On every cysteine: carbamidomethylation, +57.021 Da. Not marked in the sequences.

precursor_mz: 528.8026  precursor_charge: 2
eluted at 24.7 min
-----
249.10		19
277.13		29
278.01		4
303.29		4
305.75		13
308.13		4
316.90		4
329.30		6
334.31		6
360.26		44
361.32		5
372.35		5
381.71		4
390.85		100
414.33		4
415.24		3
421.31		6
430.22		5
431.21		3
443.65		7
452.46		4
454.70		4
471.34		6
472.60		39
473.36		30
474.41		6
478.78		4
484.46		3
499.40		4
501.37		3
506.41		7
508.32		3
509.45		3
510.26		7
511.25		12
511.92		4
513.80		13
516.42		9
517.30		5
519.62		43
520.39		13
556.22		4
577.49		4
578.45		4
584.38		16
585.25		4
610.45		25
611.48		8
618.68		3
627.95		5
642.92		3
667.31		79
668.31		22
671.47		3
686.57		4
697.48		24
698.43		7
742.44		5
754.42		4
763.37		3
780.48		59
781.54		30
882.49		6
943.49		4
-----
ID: LYLGHIGQR
ID confidence: near certain, 99%
Modifications: none
Formula: C48H77N15O12
Intensity explained: 76%
Bond coverage: 8 of 8
Taxon: Trypanosoma brucei
Residues the ladder does not order: none
Labelled peaks:
y2	303.29
y3	360.26
y4	473.36
y5	610.45
y5++	305.75
y6	667.31
y7	780.48
y7++	390.85
y8	943.49
y8++	472.60
b2	277.13
b5	584.38
b6	697.48
b7	754.42
b8	882.49
b3-H2O	372.35
a2	249.10
p-H2O++	519.62
y3 13C	361.32
y4 13C	474.41
b5 13C	585.25
y5 13C	611.48
y6 13C	668.31
b6 13C	698.43
y7 13C	781.54

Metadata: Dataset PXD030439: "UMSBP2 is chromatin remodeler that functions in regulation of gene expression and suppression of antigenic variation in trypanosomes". The sample derives from Trypanosoma brucei. Sample conditions: material: cell lysate; treatment: affinity pull-down with TbUMSBP2 bait; extract: high-salt eluate, SDS-PAGE gel band, tryptic digest. Digest: trypsin. Measured on LTQ Orbitrap (CID). MS2 resolution: low (0.5 m/z tolerance).